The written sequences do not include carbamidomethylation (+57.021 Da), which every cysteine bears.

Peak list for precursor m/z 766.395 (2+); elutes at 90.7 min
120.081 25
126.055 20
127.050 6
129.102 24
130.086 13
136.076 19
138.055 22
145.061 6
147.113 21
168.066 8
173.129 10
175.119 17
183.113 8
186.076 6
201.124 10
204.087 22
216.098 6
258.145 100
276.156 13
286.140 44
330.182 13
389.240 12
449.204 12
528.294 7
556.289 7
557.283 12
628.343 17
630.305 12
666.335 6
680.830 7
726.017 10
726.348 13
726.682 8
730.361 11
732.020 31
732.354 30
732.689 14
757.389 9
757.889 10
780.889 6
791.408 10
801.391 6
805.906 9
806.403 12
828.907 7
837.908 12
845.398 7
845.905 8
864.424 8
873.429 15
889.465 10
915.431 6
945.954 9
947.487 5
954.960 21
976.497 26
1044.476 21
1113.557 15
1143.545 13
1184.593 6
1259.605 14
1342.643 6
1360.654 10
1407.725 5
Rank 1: VTFAHSSANEVLEK
Estimated confidence: firm, 99%
Competing matches: n/a
Intensity explained: 46% | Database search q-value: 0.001 | From protein: Protein disulfide-isomerase (erp57, Q587N3) | Stretches of unproven order: V1-T2
Assigned peaks:
147.113  y1 +K
276.156  y2 +E
389.240  y3 +L
889.465  y8
976.497  y9 +S
1113.557  y10 +H
557.283  y10^2
1184.593  y11 +A
666.335  y12^2 +F
201.124  b2 +VT
556.289  b5 +FAH
730.361  b7 +SS
801.391  b8 +A
915.431  b9 +N
1044.476  b10 +E
1143.545  b11 +V
129.102  y1-H2O
130.086  y1-NH3
258.145  y2-H2O
183.113  b2-H2O
330.182  b3-H2O
173.129  a2
528.294  a5
757.389  precursor-H2O^2
120.081  imm F
757.889  precursor-H2O^2 M+1

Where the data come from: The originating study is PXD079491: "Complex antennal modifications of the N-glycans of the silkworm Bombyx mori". The sample comes from Bombyx mori. Sample conditions: extract: HILIC glycopeptide enrichment, trypsin in-solution digest. Protein digestion was performed with trypsin. Fragmentation by HCD; spectra measured on Q Exactive HF.